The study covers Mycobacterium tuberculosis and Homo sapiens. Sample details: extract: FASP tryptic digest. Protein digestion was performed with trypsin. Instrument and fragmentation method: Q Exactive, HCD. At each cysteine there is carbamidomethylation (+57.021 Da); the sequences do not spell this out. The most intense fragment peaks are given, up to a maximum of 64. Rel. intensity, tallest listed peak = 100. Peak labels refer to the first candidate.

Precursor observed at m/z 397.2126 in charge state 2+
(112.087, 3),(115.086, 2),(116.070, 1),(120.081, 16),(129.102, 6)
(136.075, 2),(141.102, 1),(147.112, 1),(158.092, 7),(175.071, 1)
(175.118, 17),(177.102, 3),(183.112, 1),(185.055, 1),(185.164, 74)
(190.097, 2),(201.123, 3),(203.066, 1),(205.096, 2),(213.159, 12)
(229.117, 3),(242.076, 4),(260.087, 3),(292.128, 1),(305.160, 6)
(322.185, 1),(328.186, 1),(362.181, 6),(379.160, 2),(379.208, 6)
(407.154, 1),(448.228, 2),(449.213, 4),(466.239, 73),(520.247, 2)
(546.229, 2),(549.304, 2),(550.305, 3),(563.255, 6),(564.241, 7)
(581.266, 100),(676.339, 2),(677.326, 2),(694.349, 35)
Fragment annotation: 175.118: y1, 322.185: y2, 379.208: y3, 466.239: y4, 581.266: y5, 694.349: y6, 213.159: b2, 328.186: b3, 158.092: y1-NH3, 305.160: y2-NH3, 362.181: y3-NH3, 448.228: y4-H2O, 449.213: y4-NH3, 563.255: y5-H2O, 564.241: y5-NH3, 676.339: y6-H2O, 677.326: y6-NH3, 185.164: a2, 175.071: int(DS-CO), 177.102: int(GF-CO), 185.055: int(DS-H2O), 201.123: int(LD-CO), 203.066: int(DS), 205.096: int(GF), 229.117: int(LD), 242.076: int(DSG-H2O), 260.087: int(DSG), 292.128: int(SGF), 407.154: int(DSGF), 112.087: immonium R-NH3, 120.081: immonium F
Candidates, best first:
- VLDSGFR: 99%
Modifications: none
Elemental formula: C35H56N10O11
Calculated mass: 792.4130 Da
Precursor mass error: -3.0 ppm
Share of listed intensity explained: 94%
Protein's organism: Homo sapiens
Neutral mass: 792.411 Da
Residues whose order the peaks leave open: none